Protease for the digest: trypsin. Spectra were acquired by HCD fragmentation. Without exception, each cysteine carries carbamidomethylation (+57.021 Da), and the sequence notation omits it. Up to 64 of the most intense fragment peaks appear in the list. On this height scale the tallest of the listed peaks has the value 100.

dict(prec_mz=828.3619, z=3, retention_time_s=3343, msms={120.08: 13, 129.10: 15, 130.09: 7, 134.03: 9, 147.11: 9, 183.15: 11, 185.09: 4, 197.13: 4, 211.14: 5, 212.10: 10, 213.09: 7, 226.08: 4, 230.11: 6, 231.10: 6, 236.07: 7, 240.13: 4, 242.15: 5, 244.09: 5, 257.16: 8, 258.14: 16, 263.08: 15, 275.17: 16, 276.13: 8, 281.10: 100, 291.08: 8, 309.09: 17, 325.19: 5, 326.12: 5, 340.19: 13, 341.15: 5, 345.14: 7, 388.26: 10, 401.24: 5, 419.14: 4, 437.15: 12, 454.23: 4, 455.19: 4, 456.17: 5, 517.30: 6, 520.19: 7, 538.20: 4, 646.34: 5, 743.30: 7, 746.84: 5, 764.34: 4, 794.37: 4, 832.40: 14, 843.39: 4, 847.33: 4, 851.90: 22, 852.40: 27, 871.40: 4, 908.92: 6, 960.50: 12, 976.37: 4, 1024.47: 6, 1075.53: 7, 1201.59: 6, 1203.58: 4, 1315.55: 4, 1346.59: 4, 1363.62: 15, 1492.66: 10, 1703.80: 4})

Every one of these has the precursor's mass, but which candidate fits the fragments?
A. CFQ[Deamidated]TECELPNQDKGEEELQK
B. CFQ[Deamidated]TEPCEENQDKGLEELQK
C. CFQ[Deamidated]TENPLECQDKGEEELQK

CFQ[Deamidated]TENPLECQDKGEEELQK, listed as C. b and y ion matches: 12 for A, 8 for B and 16 for C.

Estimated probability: 99%
What each peak is: Imm-F 120.08; y1-18 129.10; y1-17 130.09; y1 147.11; y2-18 257.16; y2-17 258.14; y2 275.17; internal NPL 325.19; internal PLE 340.19; internal ENP 341.15; internal TEN 345.14; y3 388.26; b3-18 419.14; b3 437.15; internal ENPL 454.23; y4 517.30; b4-18 520.19; b4 538.20; y5 646.34; internal PLECQD 743.30; y12^2+ 746.84; y13-18^2+ 794.37; y7 832.40; y14-17^2+ 843.39; y14^2+ 851.90; y14^2+ 13C 852.40; y15^2+ 908.92; y8 960.50; y9 1075.53; y10 1203.58; y11-17 1346.59; y11 1363.62; y12 1492.66